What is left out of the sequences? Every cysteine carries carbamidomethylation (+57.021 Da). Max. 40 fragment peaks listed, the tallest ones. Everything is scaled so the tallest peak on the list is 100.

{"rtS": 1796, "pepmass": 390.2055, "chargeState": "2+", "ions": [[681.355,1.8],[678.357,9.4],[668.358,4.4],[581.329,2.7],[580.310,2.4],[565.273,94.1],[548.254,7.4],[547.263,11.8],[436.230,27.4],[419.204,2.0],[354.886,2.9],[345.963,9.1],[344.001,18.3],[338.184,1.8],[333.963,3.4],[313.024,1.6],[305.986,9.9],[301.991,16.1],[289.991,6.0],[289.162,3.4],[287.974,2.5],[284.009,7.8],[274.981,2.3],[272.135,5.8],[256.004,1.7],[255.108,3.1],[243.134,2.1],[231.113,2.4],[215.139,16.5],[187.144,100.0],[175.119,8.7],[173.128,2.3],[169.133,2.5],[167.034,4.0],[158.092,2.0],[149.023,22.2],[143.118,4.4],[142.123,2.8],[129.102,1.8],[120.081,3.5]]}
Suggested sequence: TLEFNR (very strong)
Formula: C34H54N10O11 | Calculated mass: 778.3974 Da | Bond coverage: 5 of 5 | Source protein: Ribonucleases P/MRP protein subunit POP1 (POP1, Q99575) | Organism: Homo sapiens | Measured neutral mass: 778.396 Da | Stretches of unproven order: none
Labelled peaks: {"120.081": "Imm-F", "158.092": "y1-17", "175.119": "y1", "187.144": "a2", "215.139": "b2", "243.134": "int LE", "272.135": "y2-17", "289.162": "y2", "419.204": "y3-17", "436.230": "y3", "547.263": "y4-18", "565.273": "y4", "678.357": "y5"}

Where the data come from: The specimen is from Homo sapiens. Proteolysis: trypsin. The experiment used HCD for fragmentation.